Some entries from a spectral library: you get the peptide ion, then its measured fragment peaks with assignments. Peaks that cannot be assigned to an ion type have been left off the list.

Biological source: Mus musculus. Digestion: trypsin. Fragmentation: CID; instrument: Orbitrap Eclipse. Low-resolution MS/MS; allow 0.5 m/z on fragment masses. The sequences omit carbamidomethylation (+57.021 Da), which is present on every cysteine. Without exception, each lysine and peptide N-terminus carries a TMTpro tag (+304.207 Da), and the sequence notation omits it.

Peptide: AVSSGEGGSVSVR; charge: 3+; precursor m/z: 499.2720
274.23=0.34 y2
361.23=0.58 y3
418.34=1.00 b6++
424.29=0.27 y9++
446.89=0.78 b7++
460.39=0.39 y4
475.16=0.99 b8++
518.97=0.41 b9++
547.27=0.26 y5
559.42=0.73 b10-H2O++
562.40=0.33 b3
568.25=0.33 b10++
604.30=0.48 y6
611.76=0.49 b11++
649.38=0.31 b4
661.38=0.94 y7 or b12++
706.55=0.30 b5
How sure: confident

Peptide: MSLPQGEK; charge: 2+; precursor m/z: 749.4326
408.23=0.02 a1
436.32=0.12 b1
451.33=0.13 y1
505.36=0.03 b2-H2O
523.33=0.15 b2
580.39=0.04 y2
608.44=0.10 a3
618.38=0.13 b3-H2O
636.44=0.49 b3
637.57=0.16 b3 M+1
740.60=0.15 parent-H2O++
861.43=0.09 b5
862.49=1.00 y5
863.58=0.09 y5 M+1
918.41=0.04 b6
975.53=0.09 y6
1047.57=0.16 b7
1062.65=0.24 y7
How sure: confident

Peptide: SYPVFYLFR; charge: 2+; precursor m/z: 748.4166
305.18=0.16 y2-NH3
527.35=0.16 a2
537.39=0.13 b2-H2O
555.24=0.44 b2
598.36=0.12 y4
723.45=0.21 a4
733.44=0.15 b4-H2O
739.41=0.46 parent-H2O++
898.53=0.70 b5
941.49=1.00 y7
1061.42=0.45 b6
1104.61=0.67 y8
1174.62=0.36 b7
1321.69=0.43 b8
How sure: confident

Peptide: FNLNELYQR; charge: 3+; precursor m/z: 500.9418
303.14=0.14 y2
397.28=0.40 b4++
411.78=0.19 y6++
461.86=1.00 b5++
466.29=0.86 y3
467.28=0.09 y3 M+1
518.41=0.30 b6++
525.35=0.06 y8++
566.54=0.45 b2
579.61=0.56 y4
600.00=0.17 b7++
661.59=0.06 b3-H2O
679.37=0.29 b3
708.56=0.33 y5
793.51=0.07 b4
822.55=0.22 y6
922.52=0.15 b5
923.45=0.06 b5 M+1
How sure: confident